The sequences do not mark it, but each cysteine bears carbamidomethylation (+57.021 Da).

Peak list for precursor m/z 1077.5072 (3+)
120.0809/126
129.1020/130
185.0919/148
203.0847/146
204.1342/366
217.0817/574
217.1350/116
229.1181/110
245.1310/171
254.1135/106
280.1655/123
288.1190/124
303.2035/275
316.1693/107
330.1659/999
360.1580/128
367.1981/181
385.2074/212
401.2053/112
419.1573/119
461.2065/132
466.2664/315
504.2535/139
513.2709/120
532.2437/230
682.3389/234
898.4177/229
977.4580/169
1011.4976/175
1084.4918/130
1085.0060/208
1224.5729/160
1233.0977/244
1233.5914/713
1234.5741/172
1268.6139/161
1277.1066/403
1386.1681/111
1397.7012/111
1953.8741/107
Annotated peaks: [(204.1342, "y2"), (303.2035, "y3"), (466.2664, "y4"), (682.3389, "y6"), (898.4177, "y8"), (1011.4976, "y9"), (1233.0977, "y23^2"), (217.0817, "b2"), (330.1659, "b3"), (461.2065, "b4"), (532.2437, "b5"), (129.1020, "y1-H2O"), (1224.5729, "y23-NH3^2"), (185.0919, "int(SP)"), (203.0847, "int(MA)"), (217.1350, "int(LM-CO)"), (229.1181, "int(DL)"), (245.1310, "int(LM)"), (288.1190, "int(SAE)"), (316.1693, "int(LMA)"), (360.1580, "int(DLM)"), (385.2074, "int(SPSL)"), (120.0809, "imm. F")]
Putative peptide: TDLMAFSPSLSQGPDSAEEKQLSESEYVGK, probability 90%
Modifications: none
Elemental formula: C138H216N34O53S
Matched intensity: 63%
Cleavages seen: 11 of 29
Measured neutral mass: 3229.500 Da

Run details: Conditions of this sample: run type: standard. Peptide fragmentation: HCD. Origin: chemical peptide synthesis.